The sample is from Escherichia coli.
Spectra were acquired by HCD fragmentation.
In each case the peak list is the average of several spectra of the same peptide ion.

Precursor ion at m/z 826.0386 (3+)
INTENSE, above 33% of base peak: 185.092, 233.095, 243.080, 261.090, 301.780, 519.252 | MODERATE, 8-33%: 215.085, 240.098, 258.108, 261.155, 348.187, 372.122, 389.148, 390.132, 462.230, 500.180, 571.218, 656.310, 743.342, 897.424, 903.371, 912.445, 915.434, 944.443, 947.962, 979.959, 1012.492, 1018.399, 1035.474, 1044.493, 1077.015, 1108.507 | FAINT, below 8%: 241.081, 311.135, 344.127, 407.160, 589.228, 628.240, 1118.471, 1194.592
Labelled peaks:
185.092: int PS
233.095: a2
240.098: int EQ-H2O
243.080: b2-H2O
258.108: int EQ
261.090: b2
261.155: y2
348.187: y3
372.122: b3-H2O
389.148: int MEQ
390.132: b3
462.230: y4
500.180: b4-H2O
519.252: y5
571.218: b5-H2O
589.228: b5
628.240: b6-H2O
656.310: y6
743.342: y7
897.424: b8-H2O
903.371: y8
912.445: y17-CH4SO++
915.434: b8
944.443: y17++
947.962: y18-CH4SO++
979.959: y18++
1012.492: b9
1018.399: y9
1035.474: y19-NH3++
1194.592: b11-H2O
Peptide call: EMEQAGLRPSLM[+15.9949]VDC[+57.0215]SHGNSNK
Match confidence: 0.99
Elemental formula: C98H162N32O37S3
Species: Escherichia coli
Stretches of unproven order: E1-M2, G6-R8, S10-V13, N21-K22